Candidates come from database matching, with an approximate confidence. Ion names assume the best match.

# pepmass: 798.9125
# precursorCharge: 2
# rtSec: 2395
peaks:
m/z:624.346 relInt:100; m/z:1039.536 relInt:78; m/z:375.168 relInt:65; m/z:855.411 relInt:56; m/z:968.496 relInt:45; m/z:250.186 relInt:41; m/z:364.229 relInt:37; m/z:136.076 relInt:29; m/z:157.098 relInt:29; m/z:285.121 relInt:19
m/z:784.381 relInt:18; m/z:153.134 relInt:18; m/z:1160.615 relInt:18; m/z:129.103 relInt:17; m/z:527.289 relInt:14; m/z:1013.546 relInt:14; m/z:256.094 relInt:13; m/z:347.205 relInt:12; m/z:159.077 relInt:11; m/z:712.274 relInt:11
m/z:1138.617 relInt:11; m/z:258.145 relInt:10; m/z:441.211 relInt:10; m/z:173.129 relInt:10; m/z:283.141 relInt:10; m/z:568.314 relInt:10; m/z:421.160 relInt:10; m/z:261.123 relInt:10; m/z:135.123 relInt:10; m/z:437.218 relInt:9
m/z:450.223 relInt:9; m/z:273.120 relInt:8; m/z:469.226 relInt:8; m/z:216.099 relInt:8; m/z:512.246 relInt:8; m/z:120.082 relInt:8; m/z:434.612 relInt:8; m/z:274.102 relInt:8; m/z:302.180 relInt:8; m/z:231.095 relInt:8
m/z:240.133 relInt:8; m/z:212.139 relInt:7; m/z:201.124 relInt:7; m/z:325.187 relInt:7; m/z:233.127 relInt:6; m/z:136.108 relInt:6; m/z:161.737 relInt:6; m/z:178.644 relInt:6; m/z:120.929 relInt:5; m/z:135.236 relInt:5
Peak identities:
153.13,y1 +K(+6.02)
250.19,y2 +P
364.23,y3 +N
527.29,y4 +Y
624.35,y5 +P
784.38,y6 +C(+57.02)
855.41,y7 +A
968.50,y8 +I
1039.54,y9 +A
1138.62,y10 +V
157.10,b2 +GV
258.15,b3 +T
135.12,y1-H2O
136.11,y1-NH3
347.21,y3-NH3
240.13,b3-H2O
441.21,b6-H2O
129.10,a2
159.08,TG internal
173.13,VT-CO internal
201.12,VT internal
216.10,TGG internal
233.13,PY-CO internal
261.12,PY internal
375.17,PYN internal
136.08,Y immonium
Suggested sequence: GVTGGSVAIAC(+57.02)PYNPK(+6.02) - 99%
Mods: carbamidomethylation on C11 and a heavy SILAC label on K16
Precursor mass error: +2.0 ppm
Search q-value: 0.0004
Source protein: Polymeric immunoglobulin receptor (Pigr, O70570)
Location: 360-375
Species: Mus musculus
Residues whose order the peaks leave open: G1-V2, G4-S6

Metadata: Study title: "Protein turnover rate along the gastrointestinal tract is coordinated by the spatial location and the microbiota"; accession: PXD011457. The sample is from Mus musculus. The proteins underwent trypsin digestion. Fragmented using HCD.